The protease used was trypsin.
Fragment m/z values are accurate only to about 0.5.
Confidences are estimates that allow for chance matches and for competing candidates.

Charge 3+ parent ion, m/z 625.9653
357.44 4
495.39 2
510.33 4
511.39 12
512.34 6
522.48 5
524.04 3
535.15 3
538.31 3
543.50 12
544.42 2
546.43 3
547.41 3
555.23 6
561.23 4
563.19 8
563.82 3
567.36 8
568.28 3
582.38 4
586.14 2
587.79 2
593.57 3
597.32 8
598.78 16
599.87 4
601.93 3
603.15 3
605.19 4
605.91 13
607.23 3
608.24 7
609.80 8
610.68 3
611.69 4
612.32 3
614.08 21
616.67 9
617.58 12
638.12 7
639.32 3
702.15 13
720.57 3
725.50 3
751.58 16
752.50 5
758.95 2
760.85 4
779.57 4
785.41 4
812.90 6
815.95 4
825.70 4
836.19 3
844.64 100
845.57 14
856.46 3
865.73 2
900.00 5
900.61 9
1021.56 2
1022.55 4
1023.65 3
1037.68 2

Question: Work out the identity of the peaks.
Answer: 567.36: y5, 785.41: y7 +FA, 900.61: y8 +D, 543.50: y10 2+ +GK, 702.15: y13 2+ +M[Oxidation]GI, 751.58: y14 2+ +V, 844.64: y16 2+ +GE, 568.28: y5 isotope

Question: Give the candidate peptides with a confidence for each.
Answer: STGEVM[Oxidation]GIGKDFASAFDK
Match probability: 99%

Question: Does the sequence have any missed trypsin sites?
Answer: 1 left uncut: after K10.